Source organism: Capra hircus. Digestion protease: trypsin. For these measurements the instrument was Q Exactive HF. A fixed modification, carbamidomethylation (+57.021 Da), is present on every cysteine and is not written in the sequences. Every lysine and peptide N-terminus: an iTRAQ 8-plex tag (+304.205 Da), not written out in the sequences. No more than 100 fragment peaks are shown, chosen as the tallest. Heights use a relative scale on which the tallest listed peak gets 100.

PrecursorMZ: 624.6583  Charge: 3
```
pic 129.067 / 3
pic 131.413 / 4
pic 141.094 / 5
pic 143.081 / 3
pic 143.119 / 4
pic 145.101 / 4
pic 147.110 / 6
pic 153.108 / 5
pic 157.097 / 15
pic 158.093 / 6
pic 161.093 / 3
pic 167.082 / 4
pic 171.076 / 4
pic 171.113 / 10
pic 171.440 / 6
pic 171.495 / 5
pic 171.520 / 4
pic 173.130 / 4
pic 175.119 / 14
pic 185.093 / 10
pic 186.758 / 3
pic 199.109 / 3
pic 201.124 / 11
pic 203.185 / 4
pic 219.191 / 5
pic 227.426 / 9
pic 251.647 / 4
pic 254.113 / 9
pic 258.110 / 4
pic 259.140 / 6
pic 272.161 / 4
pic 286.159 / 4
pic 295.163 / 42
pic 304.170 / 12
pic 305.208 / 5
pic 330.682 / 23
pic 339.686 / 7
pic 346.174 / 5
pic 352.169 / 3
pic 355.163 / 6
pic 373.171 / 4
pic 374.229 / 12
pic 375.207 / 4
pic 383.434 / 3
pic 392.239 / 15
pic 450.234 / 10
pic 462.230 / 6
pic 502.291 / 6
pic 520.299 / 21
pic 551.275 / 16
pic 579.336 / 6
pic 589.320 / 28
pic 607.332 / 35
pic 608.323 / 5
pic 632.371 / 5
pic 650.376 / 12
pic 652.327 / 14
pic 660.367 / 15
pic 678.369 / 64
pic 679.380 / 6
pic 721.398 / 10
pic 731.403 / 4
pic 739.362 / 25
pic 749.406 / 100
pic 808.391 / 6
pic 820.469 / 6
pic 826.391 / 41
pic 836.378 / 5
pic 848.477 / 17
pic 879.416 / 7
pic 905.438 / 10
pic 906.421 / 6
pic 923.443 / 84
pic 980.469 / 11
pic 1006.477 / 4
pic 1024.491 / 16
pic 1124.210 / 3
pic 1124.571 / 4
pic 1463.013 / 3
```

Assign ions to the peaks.
y1	175.119
y4	450.234
y5	551.275
y6	652.327
y7	739.362
y8	826.391
y9	923.443
y9^2+	462.230
y10	1024.491
b1	392.239
b2	520.299
b3	607.332
b4	678.369
b5	749.406
b6	848.477
y1-NH3	158.093
y2-NH3	259.140
y3-NH3	346.174
y8-H2O	808.391
y9-H2O	905.438
y9-NH3	906.421
y10-H2O	1006.477
b2-H2O	502.291
b3-H2O	589.320
b4-H2O	660.367
b5-H2O	731.403
a3	579.336
a4	650.376
internal AA	143.081
internal AV-CO	143.119
internal PS-CO	157.097
internal PS-H2O	167.082
internal AV	171.113
internal VT-CO	173.130
internal PS	185.093
internal TP	199.109
internal VT	201.124
internal AVT	272.161
internal TPSS	373.171

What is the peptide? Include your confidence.
SQSAAVTPSSTTSSTR
Certainty: 99%
Runners-up: -

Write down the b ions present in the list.
b1, b2, b3, b4, b5 and b6.

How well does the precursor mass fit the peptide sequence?
Calculated m/z: 624.6586; error: -0.4 ppm.